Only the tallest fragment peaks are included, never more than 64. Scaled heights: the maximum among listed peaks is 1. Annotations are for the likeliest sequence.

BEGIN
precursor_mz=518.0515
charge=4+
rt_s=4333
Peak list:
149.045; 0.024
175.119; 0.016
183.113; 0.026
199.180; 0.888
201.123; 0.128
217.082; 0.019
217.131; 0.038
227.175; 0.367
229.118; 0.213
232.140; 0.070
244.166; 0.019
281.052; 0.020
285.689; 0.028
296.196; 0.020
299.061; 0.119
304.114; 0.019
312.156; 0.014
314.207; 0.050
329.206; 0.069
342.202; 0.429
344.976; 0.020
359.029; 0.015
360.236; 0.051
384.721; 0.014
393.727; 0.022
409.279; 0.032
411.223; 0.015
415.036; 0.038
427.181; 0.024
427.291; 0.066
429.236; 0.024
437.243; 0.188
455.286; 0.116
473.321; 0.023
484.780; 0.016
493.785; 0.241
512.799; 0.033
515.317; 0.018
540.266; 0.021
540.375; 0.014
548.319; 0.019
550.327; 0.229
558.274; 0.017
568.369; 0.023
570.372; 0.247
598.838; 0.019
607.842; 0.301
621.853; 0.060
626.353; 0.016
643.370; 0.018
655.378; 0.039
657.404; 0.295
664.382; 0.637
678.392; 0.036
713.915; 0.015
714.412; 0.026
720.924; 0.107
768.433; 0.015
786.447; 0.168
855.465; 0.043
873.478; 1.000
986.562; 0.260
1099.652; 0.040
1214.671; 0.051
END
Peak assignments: 199.18 = a2 | 342.20 = b8^3+ | 227.18 = b2 | 455.29 = b7^2+ | 621.85 = b10^2+ | 678.39 = b11^2+ | 512.80 = b8^2+ | 714.41 = y7 | 548.32 = b9^2+ | 244.17 = y2 | 515.32 = y5 | 643.37 = y6 | 626.35 = y6-NH3 | 713.92 = b12^2+
Best match: ILRRQELDAFLAQALSPK, high
PTMs: none | Calculated mass: 2068.1793 Da | Matched intensity: 28% | Protein: Constitutive coactivator of PPAR-gamma-like protein 1 (FAM120A, Q6A0A9) | Residues: 728-745 | Organism: Mus musculus
Probably mixed in: IILDLISESPIKGR, 3+, precursor 518.65. Ions: 175.12 = y1 | 232.14 = y2 | 360.24 = y3 | 473.32 = y4 | 568.37 = b5 | 570.37 = y5 | 657.40 = y6 | 786.45 = y7 | 873.48 = y8 | 986.56 = y9 | 1099.65 = y10 | 1214.67 = y11

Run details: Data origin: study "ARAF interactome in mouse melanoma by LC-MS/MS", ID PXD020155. Origin (species): Mus musculus. Experimental condition: strain: NRAS-mutated mouse melanoma cells; material: cultured melanoma cells; medium: HAM F-12 with 10% fetal bovine serum; extract: anti-ARAF immunoprecipitation, on-bead tryptic digest. Protein digestion was performed with trypsin. Acquisition: HCD on Q Exactive HF-X.